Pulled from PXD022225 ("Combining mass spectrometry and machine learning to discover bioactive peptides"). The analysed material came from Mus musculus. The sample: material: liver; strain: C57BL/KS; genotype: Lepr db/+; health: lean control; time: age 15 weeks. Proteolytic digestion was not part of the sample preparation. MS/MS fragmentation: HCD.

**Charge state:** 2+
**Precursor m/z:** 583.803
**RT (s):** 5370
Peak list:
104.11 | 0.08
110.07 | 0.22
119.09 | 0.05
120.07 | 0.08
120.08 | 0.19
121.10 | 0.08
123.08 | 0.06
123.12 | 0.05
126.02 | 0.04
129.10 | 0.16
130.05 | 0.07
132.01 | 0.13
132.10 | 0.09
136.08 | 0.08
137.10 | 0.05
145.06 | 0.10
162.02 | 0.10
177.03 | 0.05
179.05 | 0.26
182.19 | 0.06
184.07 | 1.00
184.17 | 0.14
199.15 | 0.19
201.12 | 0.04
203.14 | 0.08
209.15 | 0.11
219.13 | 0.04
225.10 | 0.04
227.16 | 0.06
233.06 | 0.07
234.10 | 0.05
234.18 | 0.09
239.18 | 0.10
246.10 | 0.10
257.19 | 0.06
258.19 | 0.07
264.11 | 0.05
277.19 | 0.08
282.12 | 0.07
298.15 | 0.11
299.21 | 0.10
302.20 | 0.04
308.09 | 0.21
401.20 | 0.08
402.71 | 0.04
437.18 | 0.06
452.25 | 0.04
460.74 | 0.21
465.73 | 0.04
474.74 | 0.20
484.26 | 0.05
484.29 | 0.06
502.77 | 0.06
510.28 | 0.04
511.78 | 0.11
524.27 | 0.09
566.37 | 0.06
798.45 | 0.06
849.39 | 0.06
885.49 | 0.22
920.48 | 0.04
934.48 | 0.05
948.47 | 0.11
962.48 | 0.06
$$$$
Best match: GSHSLRYFVT, 99%
PTMs: none
Calculated monoisotopic mass: 1165.5880 Da
Explained intensity: 28%
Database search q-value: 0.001
Precursor neutral mass: 1165.591 Da
Stretches of unproven order: G1-S2, L5-Y7
Peak annotations:
y1+: 120.07
y2+: 219.13
y6+: 798.45
y7+: 885.49
y8++: 511.78
b2+: 145.06
b3+: 282.12
b7++: 401.20
b8+: 948.47
b8++: 474.74
b9++: 524.27
y2-H2O+: 201.12
y8-H2O++: 502.77
b3-H2O+: 264.11
b8-H2O++: 465.73
a8+: 920.48
immonium H: 110.07
immonium F: 120.08
immonium Y: 136.08